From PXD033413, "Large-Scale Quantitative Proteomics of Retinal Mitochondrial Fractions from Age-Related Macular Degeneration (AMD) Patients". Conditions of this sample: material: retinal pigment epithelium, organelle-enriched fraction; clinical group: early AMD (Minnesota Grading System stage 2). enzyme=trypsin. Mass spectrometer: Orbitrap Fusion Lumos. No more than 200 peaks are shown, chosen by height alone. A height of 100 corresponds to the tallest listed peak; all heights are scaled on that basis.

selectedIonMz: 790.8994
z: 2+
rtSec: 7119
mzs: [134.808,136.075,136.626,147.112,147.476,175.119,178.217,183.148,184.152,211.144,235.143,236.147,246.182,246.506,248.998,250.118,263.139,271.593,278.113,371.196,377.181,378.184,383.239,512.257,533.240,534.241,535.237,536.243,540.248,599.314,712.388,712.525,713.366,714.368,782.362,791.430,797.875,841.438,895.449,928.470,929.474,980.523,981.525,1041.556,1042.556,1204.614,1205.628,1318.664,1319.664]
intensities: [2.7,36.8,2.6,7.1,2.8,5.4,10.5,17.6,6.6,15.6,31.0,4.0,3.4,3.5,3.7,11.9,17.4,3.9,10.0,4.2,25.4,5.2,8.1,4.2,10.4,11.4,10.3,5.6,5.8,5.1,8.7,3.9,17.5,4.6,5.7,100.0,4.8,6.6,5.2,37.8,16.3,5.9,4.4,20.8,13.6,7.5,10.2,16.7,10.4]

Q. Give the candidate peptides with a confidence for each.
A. YVNYLSELSEHVK
Chance of being right: 99%

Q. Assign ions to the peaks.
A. 136.075 is Imm-Y, 147.112 is y1, 235.143 is a2, 236.147 is a2 13C, 246.182 is y2, 250.118 is internal-NY-CO, 263.139 is b2, 278.113 is internal-NY, 377.181 is b3, 378.184 is b3 13C, 383.239 is y3, 540.248 is b4, 599.314 is y5, 712.388 is y6, 841.438 is y7, 928.470 is y8, 929.474 is y8 13C, 1041.556 is y9, 1042.556 is y9 13C, 1204.614 is y10, 1205.628 is y10 13C, 1318.664 is y11, 1319.664 is y11 13C

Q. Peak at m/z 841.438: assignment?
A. The m/z 841.438 peak is y7, meaning the last 7 residues (ELSEHVK), charge 1+.